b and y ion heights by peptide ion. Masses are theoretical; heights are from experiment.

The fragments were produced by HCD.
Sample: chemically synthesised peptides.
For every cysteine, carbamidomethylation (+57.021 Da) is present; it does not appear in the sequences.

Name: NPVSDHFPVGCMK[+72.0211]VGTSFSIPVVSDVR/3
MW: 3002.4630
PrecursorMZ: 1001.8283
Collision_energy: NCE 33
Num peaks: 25
175.119 14 y1
212.103 5 b2
274.187 47 y2
311.171 7 b3
386.222 6 y7++
389.214 4 y3
476.246 9 y4
497.243 3 b9++
575.315 8 y5
650.289 8 b6
674.383 5 y6
771.436 100 y7
797.358 30 b7
849.392 2 b15++
884.520 12 y8
894.410 3 b8
971.552 31 y9
993.479 19 b9
1050.500 5 b10
1118.620 26 y10
1205.652 22 y11
1306.700 10 y12
1363.722 46 y13
1462.790 15 y14
1697.777 5 b15

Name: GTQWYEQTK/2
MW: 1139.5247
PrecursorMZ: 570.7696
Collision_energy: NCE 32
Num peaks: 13
147.113 100 y1
159.076 39 b2
248.160 35 y2
287.135 19 b3
334.666 1 y5++
376.219 21 y3
473.214 17 b4
491.735 1 y7++
505.262 47 y4
636.278 3 b5
668.325 85 y5
854.404 71 y6
982.463 8 y7

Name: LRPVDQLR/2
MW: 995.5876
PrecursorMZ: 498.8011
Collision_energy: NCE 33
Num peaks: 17
175.119 26 y1
266.148 1 y4++
270.192 25 b2
288.203 2 y2
291.174 1 b5++
355.203 2 b6++
364.208 18 y6++
411.745 1 b7++
416.262 39 y3
442.259 5 y7++
466.314 3 b4
531.289 7 y4
581.341 40 b5
630.357 5 y5
709.399 17 b6
727.410 100 y6
822.483 8 b7

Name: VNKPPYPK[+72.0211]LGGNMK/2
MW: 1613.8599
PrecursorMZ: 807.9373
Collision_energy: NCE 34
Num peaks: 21
147.113 11 y1
214.119 8 b2
278.153 3 y2
342.214 2 b3
392.196 2 y3
439.266 6 b4
449.218 3 y4
458.750 6 y8++
506.239 9 y5
540.281 4 y9++
588.808 6 y10++
619.323 8 y6
637.334 79 y11++
699.382 1 b6
701.382 7 y12++
819.439 2 y7
916.492 52 y8
1079.555 10 y9
1176.608 39 y10
1273.661 100 y11
1401.756 3 y12

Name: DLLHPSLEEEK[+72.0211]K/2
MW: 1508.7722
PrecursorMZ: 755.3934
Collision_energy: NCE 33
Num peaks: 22
147.113 8 y1
229.118 13 b2
342.202 3 b3
347.229 21 y2
476.271 6 y3
479.261 24 b4
516.266 6 y8++
584.796 17 y9++
605.314 6 y4
641.338 2 y10++
663.346 1 b6
697.880 1 y11++
734.357 9 y5
847.441 5 y6
905.473 4 b8
934.473 10 y7
1031.526 100 y8
1034.515 4 b9
1163.558 10 b10
1168.584 9 y9
1281.668 2 y10
1363.674 4 b11

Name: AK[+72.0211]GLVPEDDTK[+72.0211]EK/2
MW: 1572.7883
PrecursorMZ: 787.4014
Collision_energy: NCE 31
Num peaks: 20
147.113 20 y1
272.160 25 b2
276.155 11 y2
329.182 51 b3
442.266 34 b4
476.271 7 y3
517.238 2 y8++
541.334 11 b5
566.772 1 y9++
577.319 7 y4
692.346 8 y5
714.349 1 b12++
751.883 2 y12++
807.373 4 y6
936.416 1 y7
997.484 1 b9
1033.468 100 y8
1098.531 2 b10
1132.537 14 y9
1302.642 16 y11

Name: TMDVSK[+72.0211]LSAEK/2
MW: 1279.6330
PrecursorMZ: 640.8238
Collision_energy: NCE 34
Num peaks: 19
147.113 18 y1
233.095 29 b2
276.155 6 y2
347.193 13 y3
348.122 51 b3
374.216 4 y6++
434.225 40 y4
447.191 3 b4
467.266 1 y8++
503.250 1 b9++
534.223 2 b5
547.309 27 y5
734.339 1 b6
747.425 16 y6
834.457 73 y7
847.423 2 b7
933.525 26 y8
1048.552 100 y9
1179.593 4 y10

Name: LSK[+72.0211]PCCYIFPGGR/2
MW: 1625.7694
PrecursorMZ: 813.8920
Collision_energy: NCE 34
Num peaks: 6
175.119 89 y1
201.123 13 b2
232.140 5 y2
289.162 8 y3
386.215 100 y4
533.283 74 y5

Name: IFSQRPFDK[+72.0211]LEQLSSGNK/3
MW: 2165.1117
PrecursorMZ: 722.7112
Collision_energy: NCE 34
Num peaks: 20
147.113 58 y1
261.156 41 y2
261.160 41 b2
318.177 20 y3
405.209 37 y4
492.241 51 y5
596.311 16 b9++
605.325 30 y6
632.352 15 b5
733.384 34 y7
845.942 10 y14++
862.427 68 y8
953.487 100 y16++
953.489 100 b16++
975.511 29 y9
991.500 34 b8
1027.021 52 y17++
1175.627 19 y10
1191.616 29 b9
1534.775 8 y13

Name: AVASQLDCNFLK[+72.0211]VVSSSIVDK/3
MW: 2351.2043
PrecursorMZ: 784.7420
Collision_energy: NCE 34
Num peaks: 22
147.113 18 y1
171.113 36 b2
242.150 15 b3
262.140 34 y2
329.182 12 b4
361.208 33 y3
368.198 3 y7++
457.241 9 b5
467.266 1 y9++
474.292 9 y4
561.324 16 y5
567.324 3 y10++
570.325 12 b6
648.356 31 y6
685.352 3 b7
735.388 84 y7
834.457 100 y8
933.525 86 y9
1106.494 4 b10
1133.641 44 y10
1219.578 3 b11
1246.725 14 y11

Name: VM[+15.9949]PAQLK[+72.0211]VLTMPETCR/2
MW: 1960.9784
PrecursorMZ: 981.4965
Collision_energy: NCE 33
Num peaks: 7
175.119 59 y1
247.111 100 b2
415.201 26 b4
543.260 17 b5
656.344 26 b6
856.460 24 b7
955.528 12 b8

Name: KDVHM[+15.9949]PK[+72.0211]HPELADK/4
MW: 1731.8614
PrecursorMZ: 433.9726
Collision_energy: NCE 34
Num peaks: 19
147.113 60 y1
240.632 13 b4++
244.129 21 b2
262.140 51 y2
333.177 40 y3
336.682 100 y6++
337.182 36 y8+++
343.198 8 b3
446.261 57 y4
464.231 11 y11+++
480.257 31 b4
491.250 9 b12+++
505.269 10 y8++
553.796 26 y9++
575.304 48 y5
672.356 53 y6
724.345 8 b6
809.415 21 y7
924.461 11 b7

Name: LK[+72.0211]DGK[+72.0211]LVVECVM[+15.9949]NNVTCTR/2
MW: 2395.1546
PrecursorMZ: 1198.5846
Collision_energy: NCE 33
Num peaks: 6
175.119 48 y1
314.207 100 b2
429.234 64 b3
486.256 97 b4
686.372 52 b5
799.456 27 b6

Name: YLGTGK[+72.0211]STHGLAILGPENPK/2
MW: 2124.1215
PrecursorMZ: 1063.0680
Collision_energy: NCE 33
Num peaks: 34
147.113 17 y1
244.166 100 y2
277.155 19 b2
334.176 7 b3
358.208 46 y3
435.224 3 b4
584.304 47 y5
641.325 100 y6
692.361 6 b6
754.409 54 y7
817.449 10 y15++
845.960 14 y16++
867.493 27 y8
896.484 12 y17++
924.994 44 y18++
938.531 28 y9
981.536 5 y19++
1017.500 19 b9
1051.615 17 y10
1074.521 17 b10
1108.636 58 y11
1187.605 28 b11
1245.695 41 y12
1258.643 43 b12
1346.743 17 y13
1371.727 46 b13
1433.775 32 y14
1484.811 33 b14
1541.832 16 b15
1633.891 5 y15
1690.912 10 y16
1767.928 7 b17
1848.981 8 y18
1881.970 8 b18